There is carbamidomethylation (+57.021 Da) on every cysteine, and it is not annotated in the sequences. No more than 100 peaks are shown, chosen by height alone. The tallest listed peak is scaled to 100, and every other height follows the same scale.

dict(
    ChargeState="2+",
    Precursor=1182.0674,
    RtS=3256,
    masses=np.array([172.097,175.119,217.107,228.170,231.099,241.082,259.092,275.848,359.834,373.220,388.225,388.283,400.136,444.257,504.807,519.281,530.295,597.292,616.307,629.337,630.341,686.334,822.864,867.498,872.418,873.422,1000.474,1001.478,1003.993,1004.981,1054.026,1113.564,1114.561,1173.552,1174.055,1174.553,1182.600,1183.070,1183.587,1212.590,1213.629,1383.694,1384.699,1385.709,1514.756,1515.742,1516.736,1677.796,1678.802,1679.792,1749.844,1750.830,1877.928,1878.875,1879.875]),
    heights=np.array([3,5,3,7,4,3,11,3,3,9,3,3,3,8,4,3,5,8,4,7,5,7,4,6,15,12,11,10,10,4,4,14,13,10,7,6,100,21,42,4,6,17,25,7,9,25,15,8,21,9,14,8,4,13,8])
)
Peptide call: EEVKEAYMGNVLQGGEGQAPTR (0.99)
Modified residues: none; Elemental formula: C99H159N29O36S; Monoisotopic mass: 2362.1223 Da; Error: -0.9 ppm; Explained intensity: 39%; Cleavages seen: 10 of 21; Source protein: Acetyl-CoA acetyltransferase, mitochondrial (ACAT1, P24752); Protein's organism: Homo sapiens; Observed mass: 2362.120 Da
Assignments:
y1: 175.119
internal VK: 228.170
a2: 231.099
b2-H2O: 241.082
b2: 259.092
y3: 373.220
y4: 444.257
b5-H2O: 597.292
y6: 629.337
y6 isotope: 630.341
b6: 686.334
y9: 872.418
y9 isotope: 873.422
y10: 1000.474
y10 isotope: 1001.478
y11: 1113.564
y11 isotope: 1114.561
precursor-NH3²⁺: 1173.552
precursor-NH3²⁺ isotope: 1174.055
precursor-NH3²⁺ 2nd isotope: 1174.553
y14: 1383.694
y14 isotope: 1384.699
y14 2nd isotope: 1385.709
y16: 1677.796

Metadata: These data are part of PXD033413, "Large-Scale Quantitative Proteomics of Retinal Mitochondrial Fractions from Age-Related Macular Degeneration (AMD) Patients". The origin of the sample is Homo sapiens. Recorded for this sample: material: retinal pigment epithelium, organelle-enriched fraction; clinical group: early AMD (Minnesota Grading System stage 2). The digestion used trypsin. Instrument = Orbitrap Fusion Lumos.